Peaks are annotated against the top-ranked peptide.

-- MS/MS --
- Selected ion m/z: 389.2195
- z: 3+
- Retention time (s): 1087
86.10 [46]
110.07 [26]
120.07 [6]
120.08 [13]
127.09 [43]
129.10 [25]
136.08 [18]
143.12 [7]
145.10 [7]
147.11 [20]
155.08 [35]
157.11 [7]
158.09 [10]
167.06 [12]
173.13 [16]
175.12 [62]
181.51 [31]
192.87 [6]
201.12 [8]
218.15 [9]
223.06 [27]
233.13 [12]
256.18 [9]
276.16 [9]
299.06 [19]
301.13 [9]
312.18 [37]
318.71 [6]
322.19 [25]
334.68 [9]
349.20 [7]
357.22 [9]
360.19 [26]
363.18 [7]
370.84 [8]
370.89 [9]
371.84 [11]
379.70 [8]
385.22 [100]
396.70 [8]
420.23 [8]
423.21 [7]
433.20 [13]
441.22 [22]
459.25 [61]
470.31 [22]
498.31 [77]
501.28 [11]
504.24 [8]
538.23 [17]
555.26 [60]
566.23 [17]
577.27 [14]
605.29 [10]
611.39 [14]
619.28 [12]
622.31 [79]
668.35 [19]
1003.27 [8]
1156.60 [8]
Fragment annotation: immonium L/I at 86.10, immonium H at 110.07, b2-17^2 at 120.08, y1-18 at 157.11, y1-17 at 158.09, y1 at 175.12, b2 at 256.18, y2 at 312.18, y5^2 at 334.68, a3 at 357.22, b3 at 385.22, y3-18 at 423.21, y3 at 441.22, a4 at 470.31, b4 at 498.31, y4-17 at 538.23, y4 at 555.26, b5 at 611.39, y5 at 668.35
What it could be:
1. RVEILNEHR - very high, 99%
Precursor mass error: +0.3 ppm | Matched intensity: 45% | Backbone bonds with an ion: 7 of 8 | Organism: Homo sapiens | Order not fixed by the main ion series: R1-V2

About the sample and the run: Sample: Homo sapiens. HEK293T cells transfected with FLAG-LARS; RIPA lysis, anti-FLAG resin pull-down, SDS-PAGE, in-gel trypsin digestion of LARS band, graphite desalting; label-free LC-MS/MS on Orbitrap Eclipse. The protease used was trypsin. What were the spectra measured on? Orbitrap Eclipse.